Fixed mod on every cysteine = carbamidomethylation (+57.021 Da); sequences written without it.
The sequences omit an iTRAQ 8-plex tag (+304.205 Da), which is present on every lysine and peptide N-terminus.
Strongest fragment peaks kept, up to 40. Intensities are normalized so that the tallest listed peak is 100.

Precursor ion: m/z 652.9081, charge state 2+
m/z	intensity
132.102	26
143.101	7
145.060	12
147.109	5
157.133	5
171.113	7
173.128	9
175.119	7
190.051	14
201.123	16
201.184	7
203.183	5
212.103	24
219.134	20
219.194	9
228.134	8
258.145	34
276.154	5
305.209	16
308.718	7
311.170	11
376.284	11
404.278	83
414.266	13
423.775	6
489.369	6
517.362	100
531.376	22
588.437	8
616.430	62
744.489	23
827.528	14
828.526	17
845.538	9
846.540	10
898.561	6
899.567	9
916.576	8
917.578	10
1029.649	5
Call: VLVQTALGSL - 0.99
Molecular formula: C52[13C]7H105N14[15N]O17
Theoretical neutral mass: 1303.8018 Da
Precursor error: -0.1 ppm
Neutral mass: 1303.802 Da
Interpreted peaks: y1 132.102, int GS 145.060, int LG 171.113, y2-18 201.123, y2 219.134, int VQ 228.134, y3-18 258.145, y3 276.154, tag ion 305.209, a1 376.284, b1 404.278, a2 489.369, b2 517.362, a3 588.437, b3 616.430, b4 744.489, b5-18 827.528, b5 845.538, b6-18 898.561, b6 916.576, b7 1029.649

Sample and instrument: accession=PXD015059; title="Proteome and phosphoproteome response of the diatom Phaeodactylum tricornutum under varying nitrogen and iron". Material from Phaeodactylum tricornutum was analysed. Conditions of this sample: material: cells. Peptides were generated by digestion with trypsin. Measured on LTQ Orbitrap Velos.